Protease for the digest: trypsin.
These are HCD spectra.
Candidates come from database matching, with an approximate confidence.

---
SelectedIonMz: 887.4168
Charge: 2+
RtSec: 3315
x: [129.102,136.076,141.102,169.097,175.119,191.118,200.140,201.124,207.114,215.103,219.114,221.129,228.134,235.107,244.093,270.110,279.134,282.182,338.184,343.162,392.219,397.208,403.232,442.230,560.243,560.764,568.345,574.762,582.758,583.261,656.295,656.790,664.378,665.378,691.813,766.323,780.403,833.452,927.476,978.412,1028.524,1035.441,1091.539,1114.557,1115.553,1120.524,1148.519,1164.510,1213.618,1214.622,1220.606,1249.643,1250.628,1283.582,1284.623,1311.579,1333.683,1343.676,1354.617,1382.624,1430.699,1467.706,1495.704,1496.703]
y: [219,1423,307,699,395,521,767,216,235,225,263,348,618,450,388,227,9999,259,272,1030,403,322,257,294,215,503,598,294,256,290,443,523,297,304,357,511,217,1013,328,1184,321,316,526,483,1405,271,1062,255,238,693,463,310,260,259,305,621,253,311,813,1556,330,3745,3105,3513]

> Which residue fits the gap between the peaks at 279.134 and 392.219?
The gap amounts to 113.085; the matching residue is leucine or isoleucine (L/I) at residue mass 113.084.

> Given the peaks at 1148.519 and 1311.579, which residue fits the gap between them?
The interval measures 163.060 and matches tyrosine (Y), residue mass 163.063.

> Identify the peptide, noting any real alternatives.
* AFSC[+57.0215]SGRPDGIYALPY (confident)

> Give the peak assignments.
imm. Y 136.076, a2 191.118, internal-FS-CO 207.114, b2 219.114, internal-FS 235.107, internal-PDG 270.110, y2 279.134, internal-ALP 282.182, y3 392.219, b11++ 574.762, b12++ 656.295, b13++ 691.813, b9 978.412, b10 1035.441, a11 1120.524, b11 1148.519, a12 1283.582, b12 1311.579, a13 1354.617, b13 1382.624, a14 1467.706, b14 1495.704, b14 13C 1496.703

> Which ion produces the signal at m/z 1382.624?
You are looking at b13 at m/z 1382.624, which corresponds to the first 13 residues (AFSCSGRPDGIYA), charge 1+.

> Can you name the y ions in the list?
y2 and y3.

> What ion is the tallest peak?
Assignment for m/z 279.134: y2, i.e. the last 2 residues (PY), charge 1+.